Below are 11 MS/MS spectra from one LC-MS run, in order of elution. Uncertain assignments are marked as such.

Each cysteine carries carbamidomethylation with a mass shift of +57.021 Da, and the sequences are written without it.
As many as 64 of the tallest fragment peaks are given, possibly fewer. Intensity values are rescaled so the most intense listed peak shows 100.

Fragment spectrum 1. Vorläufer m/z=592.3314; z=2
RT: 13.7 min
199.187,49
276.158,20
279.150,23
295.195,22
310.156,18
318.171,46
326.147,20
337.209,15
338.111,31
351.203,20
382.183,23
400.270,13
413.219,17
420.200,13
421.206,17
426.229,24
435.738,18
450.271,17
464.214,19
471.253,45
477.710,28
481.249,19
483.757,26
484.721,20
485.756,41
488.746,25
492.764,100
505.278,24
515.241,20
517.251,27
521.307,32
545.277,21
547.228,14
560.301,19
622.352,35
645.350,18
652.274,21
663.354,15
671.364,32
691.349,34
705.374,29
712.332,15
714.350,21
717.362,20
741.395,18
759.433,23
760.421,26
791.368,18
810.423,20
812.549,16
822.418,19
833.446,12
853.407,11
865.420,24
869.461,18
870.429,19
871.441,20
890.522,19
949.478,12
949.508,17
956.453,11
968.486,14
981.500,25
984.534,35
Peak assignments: {"351.203": "y3", "450.271": "y4", "521.307": "y5", "622.352": "y6", "984.534": "y9", "492.764": "y9^2", "663.354": "b6", "741.395": "y7-H2O", "869.461": "y8-H2O", "483.757": "y9-H2O^2", "545.277": "b5-NH3", "645.350": "b6-H2O", "717.362": "b7-NH3"}
Candidates, best first: {"KAPQHTAVGFK": "low"}

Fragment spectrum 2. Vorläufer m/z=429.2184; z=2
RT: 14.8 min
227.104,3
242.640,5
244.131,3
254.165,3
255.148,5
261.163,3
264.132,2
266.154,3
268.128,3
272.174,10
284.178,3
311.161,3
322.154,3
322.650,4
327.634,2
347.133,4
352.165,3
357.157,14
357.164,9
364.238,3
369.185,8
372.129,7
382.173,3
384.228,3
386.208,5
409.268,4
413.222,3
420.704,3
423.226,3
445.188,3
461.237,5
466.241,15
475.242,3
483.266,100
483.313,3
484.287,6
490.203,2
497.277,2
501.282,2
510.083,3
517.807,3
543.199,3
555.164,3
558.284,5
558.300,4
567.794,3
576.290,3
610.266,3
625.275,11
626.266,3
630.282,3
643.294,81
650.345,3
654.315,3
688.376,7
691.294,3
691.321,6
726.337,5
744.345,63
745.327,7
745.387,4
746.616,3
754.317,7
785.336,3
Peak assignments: {"272.174": "y2", "386.208": "y3", "483.266": "y4", "643.294": "y5", "322.154": "y5^2", "744.345": "y6", "255.148": "y2-NH3", "369.185": "y3-NH3", "466.241": "y4-NH3", "626.266": "y5-NH3", "726.337": "y6-H2O", "357.157": "b3-H2O", "420.704": "prec-NH3^2"}
Candidates, best first: {"ITCPNPR": "fairly high"}
Mods: only the fixed ones
Chemical formula: C35H60N12O11S
Backbone bonds with an ion: 5 of 6
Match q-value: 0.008
Order not shown by the fragments: P6-R7

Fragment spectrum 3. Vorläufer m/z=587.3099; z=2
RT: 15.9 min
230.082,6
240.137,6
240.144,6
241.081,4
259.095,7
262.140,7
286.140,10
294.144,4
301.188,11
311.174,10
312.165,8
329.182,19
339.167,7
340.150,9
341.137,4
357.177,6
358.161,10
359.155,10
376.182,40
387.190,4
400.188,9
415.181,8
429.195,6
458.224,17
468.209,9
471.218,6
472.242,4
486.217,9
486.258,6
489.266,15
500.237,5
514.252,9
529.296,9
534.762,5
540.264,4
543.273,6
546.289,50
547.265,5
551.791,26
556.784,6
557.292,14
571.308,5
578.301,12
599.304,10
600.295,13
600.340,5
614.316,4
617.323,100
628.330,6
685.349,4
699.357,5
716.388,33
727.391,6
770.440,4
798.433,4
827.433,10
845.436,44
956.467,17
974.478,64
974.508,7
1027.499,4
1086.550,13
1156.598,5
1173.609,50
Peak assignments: no ion series assigned
Candidates, best first: not identified

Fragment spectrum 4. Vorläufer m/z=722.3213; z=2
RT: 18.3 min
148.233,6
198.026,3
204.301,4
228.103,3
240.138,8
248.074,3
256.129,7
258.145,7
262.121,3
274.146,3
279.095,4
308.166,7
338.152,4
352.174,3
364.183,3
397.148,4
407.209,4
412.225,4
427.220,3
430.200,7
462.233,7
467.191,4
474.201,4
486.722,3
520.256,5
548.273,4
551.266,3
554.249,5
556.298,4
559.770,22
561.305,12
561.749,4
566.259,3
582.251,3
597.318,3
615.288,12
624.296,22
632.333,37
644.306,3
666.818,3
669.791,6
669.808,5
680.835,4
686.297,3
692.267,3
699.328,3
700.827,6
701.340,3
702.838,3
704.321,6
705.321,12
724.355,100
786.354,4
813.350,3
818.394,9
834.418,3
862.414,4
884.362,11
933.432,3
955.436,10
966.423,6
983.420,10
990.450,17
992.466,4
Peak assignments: no ion series assigned
Candidates, best first: unknown

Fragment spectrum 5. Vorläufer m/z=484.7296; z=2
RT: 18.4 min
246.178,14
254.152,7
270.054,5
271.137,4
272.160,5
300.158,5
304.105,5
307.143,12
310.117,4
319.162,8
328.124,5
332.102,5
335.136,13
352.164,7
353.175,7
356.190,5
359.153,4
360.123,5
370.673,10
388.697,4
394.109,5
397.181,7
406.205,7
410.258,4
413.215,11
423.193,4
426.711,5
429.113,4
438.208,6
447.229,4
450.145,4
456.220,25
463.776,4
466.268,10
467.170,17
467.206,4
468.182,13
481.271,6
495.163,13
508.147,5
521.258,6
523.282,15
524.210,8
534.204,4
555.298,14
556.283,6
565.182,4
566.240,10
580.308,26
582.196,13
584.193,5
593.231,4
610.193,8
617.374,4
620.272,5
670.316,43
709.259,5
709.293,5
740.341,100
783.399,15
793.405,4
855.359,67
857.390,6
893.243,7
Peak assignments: {"246.178": "y2", "466.268": "y4", "523.282": "y5", "580.308": "y6", "740.341": "y7", "370.673": "y7^2", "855.359": "y8", "332.102": "internal-CGGG", "335.136": "internal-GGGY"}
Candidates, best first: {"IDCGGGYVK": "fairly high"}
Mods: only the fixed ones
Chemical formula: C41H65N11O14S
Backbone bonds with an ion: 6 of 8
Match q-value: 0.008
Order not shown by the fragments: G6-Y7, V8-K9

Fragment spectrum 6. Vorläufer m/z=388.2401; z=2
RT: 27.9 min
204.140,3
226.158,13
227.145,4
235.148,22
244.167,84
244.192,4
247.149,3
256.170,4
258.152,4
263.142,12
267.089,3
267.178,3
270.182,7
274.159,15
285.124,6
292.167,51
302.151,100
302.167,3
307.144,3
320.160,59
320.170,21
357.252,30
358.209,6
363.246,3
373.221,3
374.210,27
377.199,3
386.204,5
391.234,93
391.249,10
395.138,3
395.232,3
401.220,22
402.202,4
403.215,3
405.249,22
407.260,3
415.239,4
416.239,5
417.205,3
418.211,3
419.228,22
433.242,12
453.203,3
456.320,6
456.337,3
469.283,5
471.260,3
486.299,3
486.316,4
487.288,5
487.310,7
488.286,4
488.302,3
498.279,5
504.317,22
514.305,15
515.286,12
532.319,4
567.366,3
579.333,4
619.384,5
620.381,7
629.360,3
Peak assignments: {"244.167": "y2", "357.252": "y3", "456.320": "y4", "263.142": "b2", "320.160": "b3", "419.228": "b4", "532.319": "b5", "629.360": "b6", "226.158": "y2-H2O", "302.151": "b3-H2O", "401.220": "b4-H2O", "514.305": "b5-H2O", "235.148": "a2", "292.167": "a3", "391.234": "a4", "504.317": "a5", "270.182": "internal-GVI"}
Candidates, best first: {"VYGVIPK": "very low", "IGTFIPK": "very low"}
The fragments do not clearly separate these candidates.

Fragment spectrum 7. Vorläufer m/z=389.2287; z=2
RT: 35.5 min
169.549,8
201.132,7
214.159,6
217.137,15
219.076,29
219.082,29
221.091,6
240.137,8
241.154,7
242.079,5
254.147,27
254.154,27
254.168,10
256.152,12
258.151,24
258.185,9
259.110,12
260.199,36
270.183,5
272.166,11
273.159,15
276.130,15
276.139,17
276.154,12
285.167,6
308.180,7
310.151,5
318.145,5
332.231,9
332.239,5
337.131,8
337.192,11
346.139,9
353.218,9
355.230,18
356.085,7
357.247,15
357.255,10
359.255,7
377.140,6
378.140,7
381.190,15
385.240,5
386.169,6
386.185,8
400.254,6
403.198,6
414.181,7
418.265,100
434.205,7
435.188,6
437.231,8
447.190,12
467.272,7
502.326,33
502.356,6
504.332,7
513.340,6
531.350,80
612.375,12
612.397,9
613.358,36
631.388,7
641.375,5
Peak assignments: no ion series assigned
Candidates, best first: unidentified

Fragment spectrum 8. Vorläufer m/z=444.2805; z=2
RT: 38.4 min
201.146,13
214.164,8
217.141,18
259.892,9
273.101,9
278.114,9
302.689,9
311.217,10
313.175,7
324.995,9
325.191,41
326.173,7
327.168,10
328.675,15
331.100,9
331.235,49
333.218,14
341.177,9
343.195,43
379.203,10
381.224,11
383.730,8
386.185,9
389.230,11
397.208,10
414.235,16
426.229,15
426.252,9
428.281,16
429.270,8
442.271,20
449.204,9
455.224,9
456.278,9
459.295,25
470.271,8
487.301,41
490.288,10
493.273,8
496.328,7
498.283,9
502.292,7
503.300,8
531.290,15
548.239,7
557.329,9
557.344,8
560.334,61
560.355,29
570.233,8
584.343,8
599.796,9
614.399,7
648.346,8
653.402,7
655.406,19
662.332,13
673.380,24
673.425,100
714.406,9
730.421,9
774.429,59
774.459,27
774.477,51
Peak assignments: {"331.235": "y3", "459.295": "y4", "560.334": "y5", "673.425": "y6", "774.477": "y7", "429.270": "b4", "557.329": "b5", "442.271": "y4-NH3", "655.406": "y6-H2O", "414.235": "internal-TQLA"}
Candidates, best first: {"LTLTQLAK": "medium"}

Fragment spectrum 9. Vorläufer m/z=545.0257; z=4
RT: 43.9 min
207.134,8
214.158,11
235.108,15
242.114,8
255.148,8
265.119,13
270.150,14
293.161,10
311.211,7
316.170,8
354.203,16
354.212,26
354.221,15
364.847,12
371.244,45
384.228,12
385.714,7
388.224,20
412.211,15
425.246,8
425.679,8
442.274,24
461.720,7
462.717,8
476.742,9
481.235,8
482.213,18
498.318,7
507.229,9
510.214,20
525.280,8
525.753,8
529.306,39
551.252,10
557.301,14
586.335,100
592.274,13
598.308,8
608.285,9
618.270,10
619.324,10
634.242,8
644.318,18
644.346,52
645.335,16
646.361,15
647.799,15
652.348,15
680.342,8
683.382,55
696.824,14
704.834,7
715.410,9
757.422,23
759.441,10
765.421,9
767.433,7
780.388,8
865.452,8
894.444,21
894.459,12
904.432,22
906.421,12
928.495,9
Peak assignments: no ion series assigned
Candidates, best first: unidentified

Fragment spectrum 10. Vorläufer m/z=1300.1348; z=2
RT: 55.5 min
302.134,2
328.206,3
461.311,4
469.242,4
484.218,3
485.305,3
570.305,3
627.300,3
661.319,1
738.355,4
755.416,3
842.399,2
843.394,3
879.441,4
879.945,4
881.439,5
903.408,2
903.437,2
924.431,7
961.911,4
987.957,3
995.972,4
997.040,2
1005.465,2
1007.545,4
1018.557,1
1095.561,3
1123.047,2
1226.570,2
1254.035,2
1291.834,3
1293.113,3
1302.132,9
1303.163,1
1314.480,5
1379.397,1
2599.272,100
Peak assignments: no ion series assigned
Candidates, best first: none found

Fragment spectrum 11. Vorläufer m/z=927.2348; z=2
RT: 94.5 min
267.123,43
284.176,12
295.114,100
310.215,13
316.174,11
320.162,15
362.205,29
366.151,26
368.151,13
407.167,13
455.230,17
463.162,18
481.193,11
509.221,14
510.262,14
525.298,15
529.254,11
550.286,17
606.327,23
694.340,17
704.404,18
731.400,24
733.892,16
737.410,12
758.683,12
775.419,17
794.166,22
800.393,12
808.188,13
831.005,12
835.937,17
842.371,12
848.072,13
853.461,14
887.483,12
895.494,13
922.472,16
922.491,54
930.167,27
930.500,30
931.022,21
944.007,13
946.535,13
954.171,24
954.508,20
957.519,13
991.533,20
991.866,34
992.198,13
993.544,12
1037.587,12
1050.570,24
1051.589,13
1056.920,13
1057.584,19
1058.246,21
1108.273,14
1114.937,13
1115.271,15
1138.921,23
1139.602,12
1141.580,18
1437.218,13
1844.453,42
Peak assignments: no ion series assigned
Candidates, best first: not identified

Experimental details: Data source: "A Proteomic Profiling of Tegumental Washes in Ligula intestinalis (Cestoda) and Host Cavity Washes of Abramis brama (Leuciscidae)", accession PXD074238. Protein digestion was performed with trypsin. The instrument was timsTOF Pro.